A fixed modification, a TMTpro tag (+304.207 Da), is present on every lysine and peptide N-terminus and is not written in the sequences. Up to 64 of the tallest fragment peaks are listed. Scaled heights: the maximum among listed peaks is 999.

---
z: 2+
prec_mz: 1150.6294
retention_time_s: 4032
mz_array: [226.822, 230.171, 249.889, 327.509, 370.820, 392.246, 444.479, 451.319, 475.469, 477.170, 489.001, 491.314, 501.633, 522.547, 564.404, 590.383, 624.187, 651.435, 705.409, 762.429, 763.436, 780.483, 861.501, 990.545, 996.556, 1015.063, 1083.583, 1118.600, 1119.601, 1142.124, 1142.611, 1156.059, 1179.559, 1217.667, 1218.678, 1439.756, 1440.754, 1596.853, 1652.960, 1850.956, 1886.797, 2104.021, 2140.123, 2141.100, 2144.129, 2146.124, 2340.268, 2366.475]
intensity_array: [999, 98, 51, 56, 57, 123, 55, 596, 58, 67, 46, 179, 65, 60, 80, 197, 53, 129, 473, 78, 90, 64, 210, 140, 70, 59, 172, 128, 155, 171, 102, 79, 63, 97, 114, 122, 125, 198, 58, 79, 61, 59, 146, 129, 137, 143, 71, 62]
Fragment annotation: y1 = 451.319 | y2 = 564.404 | y3 = 651.435 | y4 = 780.483 | y6 = 996.556 | y7 = 1083.583 | y10 = 1439.756 | b1 = 392.246 | b2 = 491.314 | b3 = 590.383 | b4 = 705.409 | b5 = 762.429 | b6 = 861.501 | b7 = 990.545 | b8 = 1118.600 | b9 = 1217.667 | b8 isotope = 1119.601 | b9 isotope = 1218.678 | y10 isotope = 1440.754
Best hit: SVVDGVEQVSSEESIK
Estimated probability: 0.99
Alternative assignments: none
Calculated mass: 2299.2404 Da | Mass error: +1.7 ppm | Explained intensity: 49% | Backbone bonds with an ion: 14 of 15 | Organism: Bdellovibrio bacteriovorus | Measured neutral mass: 2299.244 Da

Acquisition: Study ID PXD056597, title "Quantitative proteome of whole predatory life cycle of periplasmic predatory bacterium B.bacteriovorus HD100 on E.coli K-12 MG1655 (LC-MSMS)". Taxon: Bdellovibrio bacteriovorus HD100. Experimental condition: strain: HD100 and K-12 MG1655; material: cell pellet; genotype: wild type; medium: Ca/HEPES buffer. Protein cleavage by trypsin. Note that the instrument was Orbitrap Fusion Lumos.